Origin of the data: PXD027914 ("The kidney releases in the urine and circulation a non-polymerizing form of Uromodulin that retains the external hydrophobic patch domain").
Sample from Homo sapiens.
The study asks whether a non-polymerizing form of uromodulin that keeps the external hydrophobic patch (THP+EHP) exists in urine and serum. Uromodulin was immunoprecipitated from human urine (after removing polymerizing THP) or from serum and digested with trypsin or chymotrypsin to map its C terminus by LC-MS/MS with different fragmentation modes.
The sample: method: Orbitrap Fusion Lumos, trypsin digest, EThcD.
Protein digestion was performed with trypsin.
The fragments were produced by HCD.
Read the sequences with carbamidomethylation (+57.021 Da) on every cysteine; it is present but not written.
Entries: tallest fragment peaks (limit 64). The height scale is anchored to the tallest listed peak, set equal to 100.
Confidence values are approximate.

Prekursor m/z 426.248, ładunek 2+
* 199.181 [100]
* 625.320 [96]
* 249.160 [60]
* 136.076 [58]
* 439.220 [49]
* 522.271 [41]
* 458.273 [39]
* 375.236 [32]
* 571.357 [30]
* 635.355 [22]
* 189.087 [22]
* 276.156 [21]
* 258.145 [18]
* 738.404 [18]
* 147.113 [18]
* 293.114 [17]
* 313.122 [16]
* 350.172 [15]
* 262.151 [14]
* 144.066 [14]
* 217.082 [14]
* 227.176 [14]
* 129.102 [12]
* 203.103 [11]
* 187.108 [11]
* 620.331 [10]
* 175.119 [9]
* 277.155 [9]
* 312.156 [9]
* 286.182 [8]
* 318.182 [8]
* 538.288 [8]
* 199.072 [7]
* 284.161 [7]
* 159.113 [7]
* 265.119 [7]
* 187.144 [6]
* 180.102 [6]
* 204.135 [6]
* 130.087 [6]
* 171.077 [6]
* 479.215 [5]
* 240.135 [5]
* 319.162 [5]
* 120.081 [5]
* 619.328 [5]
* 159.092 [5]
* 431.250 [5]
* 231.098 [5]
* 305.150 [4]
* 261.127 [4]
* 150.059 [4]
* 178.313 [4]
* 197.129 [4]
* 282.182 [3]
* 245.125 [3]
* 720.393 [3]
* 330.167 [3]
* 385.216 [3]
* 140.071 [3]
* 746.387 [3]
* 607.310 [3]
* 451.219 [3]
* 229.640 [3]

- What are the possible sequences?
  LISVYEK
Assignment confidence: 99%
Alternatives: none

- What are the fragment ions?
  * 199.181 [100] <a2>
* 625.320 [96] <y5>
* 249.160 [60] <?>
* 136.076 [58] <Y immonium>
* 439.220 [49] <y3>
* 522.271 [41] <?>
* 458.273 [39] <?>
* 375.236 [32] <?>
* 571.357 [30] <?>
* 635.355 [22] <?>
* 189.087 [22] <?>
* 276.156 [21] <y2>
* 258.145 [18] <y2-H2O>
* 738.404 [18] <y6>
* 147.113 [18] <y1>
* 293.114 [17] <internal YE>
* 313.122 [16] <?>
* 350.172 [15] <internal SVY>
* 262.151 [14] <?>
* 144.066 [14] <?>
* 217.082 [14] <?>
* 227.176 [14] <b2>
* 129.102 [12] <y1-H2O>
* 203.103 [11] <?>
* 187.108 [11] <internal SV>
* 620.331 [10] <?>
* 175.119 [9] <?>
* 277.155 [9] <?>
* 312.156 [9] <?>
* 286.182 [8] <?>
* 318.182 [8] <?>
* 538.288 [8] <y4>
* 199.072 [7] <?>
* 284.161 [7] <?>
* 159.113 [7] <internal SV-CO>
* 265.119 [7] <internal YE-CO>
* 187.144 [6] <?>
* 180.102 [6] <?>
* 204.135 [6] <?>
* 130.087 [6] <y1-NH3>
* 171.077 [6] <?>
* 479.215 [5] <internal SVYE>
* 240.135 [5] <?>
* 319.162 [5] <?>
* 120.081 [5] <?>
* 619.328 [5] <?>
* 159.092 [5] <?>
* 431.250 [5] <?>
* 231.098 [5] <?>
* 305.150 [4] <?>
* 261.127 [4] <?>
* 150.059 [4] <?>
* 178.313 [4] <?>
* 197.129 [4] <?>
* 282.182 [3] <?>
* 245.125 [3] <?>
* 720.393 [3] <y6-H2O>
* 330.167 [3] <?>
* 385.216 [3] <?>
* 140.071 [3] <?>
* 746.387 [3] <?>
* 607.310 [3] <y5-H2O>
* 451.219 [3] <?>
* 229.640 [3] <?>

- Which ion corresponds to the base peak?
  Ion a2 is the peak at m/z 199.181: the first 2 residues (LI), charge 1+, minus CO.